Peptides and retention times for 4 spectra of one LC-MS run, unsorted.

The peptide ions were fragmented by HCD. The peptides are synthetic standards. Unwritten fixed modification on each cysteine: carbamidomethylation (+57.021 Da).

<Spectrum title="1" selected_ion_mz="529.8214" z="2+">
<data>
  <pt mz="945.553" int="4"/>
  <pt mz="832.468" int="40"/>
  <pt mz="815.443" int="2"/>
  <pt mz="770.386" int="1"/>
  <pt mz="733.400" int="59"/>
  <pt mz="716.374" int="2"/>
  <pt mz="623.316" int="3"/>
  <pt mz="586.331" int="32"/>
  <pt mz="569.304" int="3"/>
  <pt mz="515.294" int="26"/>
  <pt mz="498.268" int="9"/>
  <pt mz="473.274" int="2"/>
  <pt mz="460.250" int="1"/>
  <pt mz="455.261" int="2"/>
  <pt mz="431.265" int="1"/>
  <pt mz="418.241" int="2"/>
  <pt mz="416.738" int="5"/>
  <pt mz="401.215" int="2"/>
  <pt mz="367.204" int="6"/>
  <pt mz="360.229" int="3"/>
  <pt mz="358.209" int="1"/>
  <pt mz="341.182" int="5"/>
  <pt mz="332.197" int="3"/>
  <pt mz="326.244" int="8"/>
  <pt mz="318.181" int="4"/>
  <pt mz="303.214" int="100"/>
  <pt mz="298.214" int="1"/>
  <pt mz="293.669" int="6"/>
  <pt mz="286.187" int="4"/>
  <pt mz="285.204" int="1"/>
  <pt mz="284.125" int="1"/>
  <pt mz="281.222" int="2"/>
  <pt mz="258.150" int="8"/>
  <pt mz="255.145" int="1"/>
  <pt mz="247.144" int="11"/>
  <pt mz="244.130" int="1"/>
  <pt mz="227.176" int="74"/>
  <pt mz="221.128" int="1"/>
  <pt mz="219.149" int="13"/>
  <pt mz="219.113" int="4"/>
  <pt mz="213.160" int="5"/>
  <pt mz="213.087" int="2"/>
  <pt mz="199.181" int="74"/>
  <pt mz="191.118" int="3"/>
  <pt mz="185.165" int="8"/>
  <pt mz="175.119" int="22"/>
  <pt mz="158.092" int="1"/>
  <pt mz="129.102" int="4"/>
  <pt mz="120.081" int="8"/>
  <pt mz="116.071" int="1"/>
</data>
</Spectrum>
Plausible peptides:
* LLVFAPDKR: almost certain
Peak identities: 175.119 = y1, 303.214 = y2, 418.241 = y3, 515.294 = y4, 258.150 = y4++, 586.331 = y5, 293.669 = y5++, 733.400 = y6, 367.204 = y6++, 832.468 = y7, 416.738 = y7++, 945.553 = y8, 227.176 = b2, 326.244 = b3, 158.092 = y1-NH3, 285.204 = y2-H2O, 286.187 = y2-NH3, 401.215 = y3-NH3, 498.268 = y4-NH3, 569.304 = y5-NH3, 716.374 = y6-NH3, 815.443 = y7-NH3, 199.181 = a2, 185.165 = internal LV-CO, 191.118 = internal FA-CO, 213.087 = internal PD, 213.160 = internal LV, 219.113 = internal FA, 219.149 = internal VF-CO, 244.130 = internal DK, 247.144 = internal VF, 284.125 = internal APD, 318.181 = internal VFA, 341.182 = internal PDK, 360.229 = internal LVF, 431.265 = internal LVFA, 120.081 = Imm-F
Eluted at 31.8 min

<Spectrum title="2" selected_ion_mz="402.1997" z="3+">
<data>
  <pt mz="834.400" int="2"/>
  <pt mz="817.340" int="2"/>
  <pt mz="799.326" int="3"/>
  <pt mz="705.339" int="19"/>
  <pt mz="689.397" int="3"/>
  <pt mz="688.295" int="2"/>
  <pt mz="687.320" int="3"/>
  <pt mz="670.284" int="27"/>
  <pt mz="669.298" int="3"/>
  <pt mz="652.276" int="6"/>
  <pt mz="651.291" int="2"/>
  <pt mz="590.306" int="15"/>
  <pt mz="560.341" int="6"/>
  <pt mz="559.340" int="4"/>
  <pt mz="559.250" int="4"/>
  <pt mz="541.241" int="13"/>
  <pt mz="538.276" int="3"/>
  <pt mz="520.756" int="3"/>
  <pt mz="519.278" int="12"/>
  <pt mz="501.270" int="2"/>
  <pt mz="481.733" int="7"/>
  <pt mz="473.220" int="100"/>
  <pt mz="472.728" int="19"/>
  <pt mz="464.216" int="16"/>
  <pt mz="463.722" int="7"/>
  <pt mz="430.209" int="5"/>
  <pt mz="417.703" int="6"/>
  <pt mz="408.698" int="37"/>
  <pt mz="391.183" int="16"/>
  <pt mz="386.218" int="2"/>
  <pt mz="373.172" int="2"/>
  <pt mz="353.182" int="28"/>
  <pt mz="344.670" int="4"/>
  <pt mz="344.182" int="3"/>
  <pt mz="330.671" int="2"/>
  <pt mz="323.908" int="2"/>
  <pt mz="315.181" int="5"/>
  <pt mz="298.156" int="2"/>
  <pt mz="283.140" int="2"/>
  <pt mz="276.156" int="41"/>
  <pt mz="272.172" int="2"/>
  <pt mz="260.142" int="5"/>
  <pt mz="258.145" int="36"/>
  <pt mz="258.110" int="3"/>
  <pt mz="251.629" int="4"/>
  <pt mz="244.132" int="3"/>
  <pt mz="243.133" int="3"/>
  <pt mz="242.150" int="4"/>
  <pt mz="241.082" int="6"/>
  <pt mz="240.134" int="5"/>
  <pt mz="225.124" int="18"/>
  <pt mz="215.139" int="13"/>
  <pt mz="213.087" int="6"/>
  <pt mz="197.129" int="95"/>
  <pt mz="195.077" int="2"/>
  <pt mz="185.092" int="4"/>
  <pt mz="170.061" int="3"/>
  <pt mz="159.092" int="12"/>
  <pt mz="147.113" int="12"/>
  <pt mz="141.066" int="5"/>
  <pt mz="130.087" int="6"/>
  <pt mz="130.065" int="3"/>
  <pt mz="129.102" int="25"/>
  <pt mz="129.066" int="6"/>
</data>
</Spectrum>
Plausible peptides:
* ELQEWKDEK: almost certain
Peak identities: 147.113 = y1, 276.156 = y2, 391.183 = y3, 519.278 = y4, 260.142 = y4++, 353.182 = y5++, 834.400 = y6, 417.703 = y6++, 481.733 = y7++, 538.276 = y8++, 243.133 = b2, 129.102 = y1-H2O, 130.087 = y1-NH3, 258.145 = y2-H2O, 373.172 = y3-H2O, 501.270 = y4-H2O, 251.629 = y4-NH3++, 344.670 = y5-NH3++, 408.698 = y6-H2O++, 472.728 = y7-H2O++, 473.220 = y7-NH3++, 225.124 = b2-H2O, 215.139 = a2, 242.150 = internal LQ, 258.110 = internal QE, 315.181 = internal WK, 430.209 = internal WKD, 559.250 = internal EWKD, 159.092 = Imm-W
Eluted at 19.7 min

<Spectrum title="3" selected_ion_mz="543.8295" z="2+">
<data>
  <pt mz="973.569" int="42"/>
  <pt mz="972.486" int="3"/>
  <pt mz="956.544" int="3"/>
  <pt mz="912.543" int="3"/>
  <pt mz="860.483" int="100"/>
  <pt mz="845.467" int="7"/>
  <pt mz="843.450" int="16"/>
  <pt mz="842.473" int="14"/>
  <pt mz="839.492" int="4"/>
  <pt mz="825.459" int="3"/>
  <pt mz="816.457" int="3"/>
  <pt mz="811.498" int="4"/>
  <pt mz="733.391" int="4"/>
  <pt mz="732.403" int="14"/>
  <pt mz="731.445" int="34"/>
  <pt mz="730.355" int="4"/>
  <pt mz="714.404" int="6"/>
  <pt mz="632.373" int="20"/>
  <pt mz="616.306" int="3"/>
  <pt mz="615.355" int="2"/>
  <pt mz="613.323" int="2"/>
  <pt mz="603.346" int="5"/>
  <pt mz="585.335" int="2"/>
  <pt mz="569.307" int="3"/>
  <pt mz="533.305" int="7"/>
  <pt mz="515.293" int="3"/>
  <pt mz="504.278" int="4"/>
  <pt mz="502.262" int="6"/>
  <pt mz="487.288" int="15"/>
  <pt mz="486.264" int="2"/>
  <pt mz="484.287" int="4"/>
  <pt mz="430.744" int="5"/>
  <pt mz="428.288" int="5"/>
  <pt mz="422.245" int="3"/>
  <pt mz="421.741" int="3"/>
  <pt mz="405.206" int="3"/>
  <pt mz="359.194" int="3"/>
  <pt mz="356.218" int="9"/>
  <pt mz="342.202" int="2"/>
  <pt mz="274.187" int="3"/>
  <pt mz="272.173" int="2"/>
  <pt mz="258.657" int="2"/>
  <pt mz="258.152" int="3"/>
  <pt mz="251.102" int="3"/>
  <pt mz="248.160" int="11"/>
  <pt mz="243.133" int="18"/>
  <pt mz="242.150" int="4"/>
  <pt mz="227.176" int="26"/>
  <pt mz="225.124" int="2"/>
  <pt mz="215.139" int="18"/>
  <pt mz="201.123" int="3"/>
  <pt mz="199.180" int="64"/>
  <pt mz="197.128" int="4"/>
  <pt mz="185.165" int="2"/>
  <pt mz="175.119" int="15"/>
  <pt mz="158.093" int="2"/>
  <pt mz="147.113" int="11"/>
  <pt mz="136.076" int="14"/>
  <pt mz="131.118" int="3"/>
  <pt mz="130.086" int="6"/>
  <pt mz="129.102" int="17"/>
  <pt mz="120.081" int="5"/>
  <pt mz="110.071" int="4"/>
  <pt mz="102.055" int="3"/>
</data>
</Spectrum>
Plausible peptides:
* ILEVVRETK: almost certain
Peak identities: 147.113 = y1, 248.160 = y2, 533.305 = y4, 632.373 = y5, 731.445 = y6, 860.483 = y7, 430.744 = y7++, 973.569 = y8, 487.288 = y8++, 227.176 = b2, 356.218 = b3, 839.492 = b7, 129.102 = y1-H2O, 130.086 = y1-NH3, 359.194 = y3-H2O, 515.293 = y4-H2O, 258.152 = y4-H2O++, 842.473 = y7-H2O, 843.450 = y7-NH3, 421.741 = y7-H2O++, 956.544 = y8-NH3, 199.180 = a2, 215.139 = internal LE-CO, 225.124 = internal LE-H2O, 243.133 = internal LE, 342.202 = internal LEV, 484.287 = internal EVVR, 486.264 = internal VRET, 102.055 = Imm-E
Eluted at 24.8 min

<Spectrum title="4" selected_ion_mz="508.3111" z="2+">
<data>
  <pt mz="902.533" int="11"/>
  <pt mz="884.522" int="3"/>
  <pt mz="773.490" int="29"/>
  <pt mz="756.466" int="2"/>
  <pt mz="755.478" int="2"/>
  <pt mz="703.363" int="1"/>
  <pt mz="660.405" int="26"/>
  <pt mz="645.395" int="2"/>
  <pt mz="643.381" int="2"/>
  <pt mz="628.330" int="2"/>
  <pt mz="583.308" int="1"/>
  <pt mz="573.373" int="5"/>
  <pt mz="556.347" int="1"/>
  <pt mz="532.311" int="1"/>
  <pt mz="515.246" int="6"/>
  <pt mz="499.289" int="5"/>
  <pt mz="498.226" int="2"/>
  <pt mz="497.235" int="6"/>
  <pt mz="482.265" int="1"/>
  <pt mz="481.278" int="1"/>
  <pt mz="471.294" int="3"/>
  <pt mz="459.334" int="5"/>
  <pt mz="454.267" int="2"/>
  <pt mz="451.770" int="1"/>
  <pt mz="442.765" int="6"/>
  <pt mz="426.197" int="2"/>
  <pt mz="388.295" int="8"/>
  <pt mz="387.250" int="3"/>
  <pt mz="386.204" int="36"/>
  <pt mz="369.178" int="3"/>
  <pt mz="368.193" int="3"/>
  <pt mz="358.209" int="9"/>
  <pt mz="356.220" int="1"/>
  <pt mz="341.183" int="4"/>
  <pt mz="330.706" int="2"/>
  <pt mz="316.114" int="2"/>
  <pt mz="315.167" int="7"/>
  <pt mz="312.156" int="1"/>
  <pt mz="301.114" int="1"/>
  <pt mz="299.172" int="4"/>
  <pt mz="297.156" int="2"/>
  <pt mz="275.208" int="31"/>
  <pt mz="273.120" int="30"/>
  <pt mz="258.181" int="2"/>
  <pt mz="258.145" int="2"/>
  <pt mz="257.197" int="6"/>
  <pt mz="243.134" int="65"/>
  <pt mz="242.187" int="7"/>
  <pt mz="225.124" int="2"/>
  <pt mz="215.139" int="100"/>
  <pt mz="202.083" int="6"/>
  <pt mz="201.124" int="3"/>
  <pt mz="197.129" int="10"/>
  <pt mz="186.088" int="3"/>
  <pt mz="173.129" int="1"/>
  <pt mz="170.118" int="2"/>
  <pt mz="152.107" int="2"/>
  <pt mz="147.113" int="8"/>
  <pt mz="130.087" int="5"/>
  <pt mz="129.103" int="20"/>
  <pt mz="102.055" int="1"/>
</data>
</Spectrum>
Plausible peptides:
* LEISNAIKK: almost certain
Peak identities: 147.113 = y1, 275.208 = y2, 388.295 = y3, 459.334 = y4, 573.373 = y5, 660.405 = y6, 330.706 = y6++, 773.490 = y7, 387.250 = y7++, 902.533 = y8, 451.770 = y8++, 243.134 = b2, 356.220 = b3, 628.330 = b6, 129.103 = y1-H2O, 130.087 = y1-NH3, 257.197 = y2-H2O, 258.181 = y2-NH3, 556.347 = y5-NH3, 643.381 = y6-NH3, 755.478 = y7-H2O, 756.466 = y7-NH3, 884.522 = y8-H2O, 442.765 = y8-H2O++, 225.124 = b2-H2O, 215.139 = a2, 173.129 = internal IS-CO, 186.088 = internal NA, 201.124 = internal IS, 202.083 = internal SN, 242.187 = internal IK, 273.120 = internal SNA, 297.156 = internal ISN-H2O, 299.172 = internal NAI, 315.167 = internal ISN, 386.204 = internal ISNA, 102.055 = Imm-E
Eluted at 23.6 min